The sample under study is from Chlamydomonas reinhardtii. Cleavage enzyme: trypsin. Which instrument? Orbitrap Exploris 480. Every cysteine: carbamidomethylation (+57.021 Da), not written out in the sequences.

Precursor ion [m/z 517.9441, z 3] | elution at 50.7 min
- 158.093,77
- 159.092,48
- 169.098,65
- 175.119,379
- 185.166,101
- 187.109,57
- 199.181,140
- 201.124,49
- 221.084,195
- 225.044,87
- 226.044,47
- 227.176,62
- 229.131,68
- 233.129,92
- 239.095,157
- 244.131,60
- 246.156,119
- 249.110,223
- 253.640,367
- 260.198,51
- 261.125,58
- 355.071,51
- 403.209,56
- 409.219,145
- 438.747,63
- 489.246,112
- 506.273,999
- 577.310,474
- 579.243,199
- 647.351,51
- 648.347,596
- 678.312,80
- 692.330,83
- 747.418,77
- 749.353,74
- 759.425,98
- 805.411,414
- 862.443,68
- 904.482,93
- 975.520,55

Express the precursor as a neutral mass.
The calculation (m/z − 1.00728) × 3 returns 1550.810 Da.

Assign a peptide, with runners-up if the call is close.
ILKDGYDVAAPYAR
Estimated probability: 0.99

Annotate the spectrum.
y1 at 175.119, y2 at 246.156, y3 at 409.219, y4 at 506.273, y4^2 at 253.640, y5 at 577.310, y6 at 648.347, y7 at 747.418, y8 at 862.443, b2 at 227.176, b7 at 805.411, b7^2 at 403.209, b8 at 904.482, b9 at 975.520, y1-NH3 at 158.093, y2-NH3 at 229.131, y4-NH3 at 489.246, a2 at 199.181, int AP at 169.098, int PY-CO at 233.129, int KD at 244.131, int PY at 261.125

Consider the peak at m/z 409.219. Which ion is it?
It is y3 at m/z 409.219: the last 3 residues (YAR), charge 1+.

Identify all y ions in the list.
y1, y2, y3, y4, y5, y6, y7 and y8.

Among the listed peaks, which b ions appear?
b2, b7, b8 and b9.